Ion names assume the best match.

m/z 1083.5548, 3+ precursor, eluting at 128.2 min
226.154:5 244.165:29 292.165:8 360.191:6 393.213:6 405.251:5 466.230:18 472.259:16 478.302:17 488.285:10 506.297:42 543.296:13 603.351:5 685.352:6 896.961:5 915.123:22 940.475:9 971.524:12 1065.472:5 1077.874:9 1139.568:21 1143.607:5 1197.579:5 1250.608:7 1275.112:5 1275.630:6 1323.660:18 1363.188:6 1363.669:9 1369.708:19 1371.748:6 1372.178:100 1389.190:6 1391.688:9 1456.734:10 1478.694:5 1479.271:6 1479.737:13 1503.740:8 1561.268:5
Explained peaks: none
Best hit: none found
Measured neutral mass: 3247.643 Da

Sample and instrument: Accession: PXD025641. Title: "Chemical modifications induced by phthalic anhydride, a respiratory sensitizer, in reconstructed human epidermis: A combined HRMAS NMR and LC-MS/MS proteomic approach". Taxon: Homo sapiens. Experimental condition: material: reconstructed human epidermis. The proteins had been digested by trypsin. MS/MS acquired on Q Exactive HF.